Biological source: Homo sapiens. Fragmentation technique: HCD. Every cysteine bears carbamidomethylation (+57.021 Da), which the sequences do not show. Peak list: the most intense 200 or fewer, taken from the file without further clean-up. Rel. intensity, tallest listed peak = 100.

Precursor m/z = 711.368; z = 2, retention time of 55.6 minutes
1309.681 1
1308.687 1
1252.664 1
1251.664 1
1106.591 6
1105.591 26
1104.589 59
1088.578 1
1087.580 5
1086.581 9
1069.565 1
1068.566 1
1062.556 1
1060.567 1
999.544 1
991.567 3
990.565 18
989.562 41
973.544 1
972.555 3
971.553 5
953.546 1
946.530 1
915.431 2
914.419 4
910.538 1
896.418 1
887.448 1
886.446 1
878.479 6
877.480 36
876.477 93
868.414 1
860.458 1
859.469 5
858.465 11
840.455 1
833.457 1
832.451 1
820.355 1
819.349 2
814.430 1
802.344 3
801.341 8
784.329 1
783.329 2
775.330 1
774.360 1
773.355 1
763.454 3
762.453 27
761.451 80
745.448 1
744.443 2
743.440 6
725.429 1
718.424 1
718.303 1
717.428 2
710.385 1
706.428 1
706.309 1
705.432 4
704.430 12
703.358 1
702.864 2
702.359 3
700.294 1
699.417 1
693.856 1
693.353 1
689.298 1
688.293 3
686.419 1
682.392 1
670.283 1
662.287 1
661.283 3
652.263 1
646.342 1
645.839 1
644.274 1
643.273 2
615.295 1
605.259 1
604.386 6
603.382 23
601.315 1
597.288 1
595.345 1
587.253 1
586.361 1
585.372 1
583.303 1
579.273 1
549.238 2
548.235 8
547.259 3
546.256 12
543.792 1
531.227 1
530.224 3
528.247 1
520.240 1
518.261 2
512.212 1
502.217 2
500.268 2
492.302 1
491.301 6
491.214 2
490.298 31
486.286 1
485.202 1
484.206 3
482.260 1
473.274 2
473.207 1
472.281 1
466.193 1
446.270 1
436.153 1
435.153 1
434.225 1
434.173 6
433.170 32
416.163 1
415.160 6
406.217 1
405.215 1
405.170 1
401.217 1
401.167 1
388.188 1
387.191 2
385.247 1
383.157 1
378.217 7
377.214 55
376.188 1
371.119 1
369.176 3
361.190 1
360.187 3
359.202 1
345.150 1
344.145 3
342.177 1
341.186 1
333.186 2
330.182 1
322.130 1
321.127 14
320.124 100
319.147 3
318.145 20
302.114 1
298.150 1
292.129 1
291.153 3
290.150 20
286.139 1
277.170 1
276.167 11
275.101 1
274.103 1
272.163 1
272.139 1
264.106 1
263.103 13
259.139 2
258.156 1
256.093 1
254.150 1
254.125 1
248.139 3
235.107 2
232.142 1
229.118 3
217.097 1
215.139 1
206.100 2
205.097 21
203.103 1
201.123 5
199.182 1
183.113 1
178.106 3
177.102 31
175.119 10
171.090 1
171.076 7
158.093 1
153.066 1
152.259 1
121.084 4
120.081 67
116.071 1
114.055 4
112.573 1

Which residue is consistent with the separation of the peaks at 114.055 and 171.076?
With a residue mass of 57.021, glycine (G) matches the gap of 57.021.

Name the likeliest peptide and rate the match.
[+42.0106]-AGFDLDGTLITTR (prob. 99%)

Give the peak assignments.
  114.055 b1
  120.081 imm. F
  121.084 imm. F M+1
  153.066 b2-H2O
  158.093 y1-NH3
  171.076 b2
  175.119 y1
  177.102 int. GF-CO
  178.106 int. GF-CO M+1
  201.123 int. DL-CO
  203.103 int. TT
  205.097 int. GF
  206.100 int. GF M+1
  215.139 int. TL
  229.118 int. DL
  235.107 int. FD-CO
  256.093 int. DGT-H2O
  258.156 y2-H2O
  259.139 y2-NH3
  263.103 int. FD
  264.106 int. FD M+1
  274.103 int. DGT
  276.167 y2
  277.170 y2 M+1
  286.139 int. LDG
  290.150 a3
  291.153 a3 M+1
  318.145 b3
  319.147 b3 M+1
  320.124 int. GFD
  321.127 int. GFD M+1
  322.130 int. GFD M+2
  344.145 int. DLD
  345.150 int. DLD M+1
  359.202 y3-H2O
  360.187 y3-NH3
  361.190 y3-NH3 M+1
  376.188 int. FDL
  377.214 y3
  378.217 y3 M+1
  385.247 int. GTLI
  401.167 int. DLDG
  415.160 b4-H2O
  416.163 b4-H2O M+1
  433.170 b4
  434.173 b4 M+1
  473.274 y4-NH3
  490.298 y4
  491.214 int. FDLD
  491.301 y4 M+1
  492.302 y4 M+2
  518.261 a5
  528.247 b5-H2O
  543.792 y10-H2O++
  546.256 b5
  547.259 b5 M+1
  585.372 y5-H2O
  586.361 y5-NH3
  603.382 y5
  604.386 y5 M+1
  643.273 b6-H2O
  644.274 b6-H2O M+1
  645.839 y12-H2O++
  661.283 b6
  662.287 b6 M+1
  686.419 y6-H2O
  700.294 b7-H2O
  702.359 precursor-H2O++
  702.864 precursor-H2O++ M+1
  704.430 y6
  705.432 y6 M+1
  718.303 b7
  743.440 y7-H2O
  744.443 y7-H2O M+1
  745.448 y7-H2O M+2
  761.451 y7
  762.453 y7 M+1
  763.454 y7 M+2
  801.341 b8-H2O
  802.344 b8-H2O M+1
  819.349 b8
  820.355 b8 M+1
  858.465 y8-H2O
  859.469 y8-H2O M+1
  876.477 y8
  877.480 y8 M+1
  878.479 y8 M+2
  914.419 b9-H2O
  971.553 y9-H2O
  972.555 y9-H2O M+1
  989.562 y9
  990.565 y9 M+1
  991.567 y9 M+2
  1086.581 y10-H2O
  1087.580 y10-H2O M+1
  1088.578 y10-H2O M+2
  1104.589 y10
  1105.591 y10 M+1
  1106.591 y10 M+2
  1251.664 y11
  1252.664 y11 M+1
  1308.687 y12
  1309.681 y12 M+1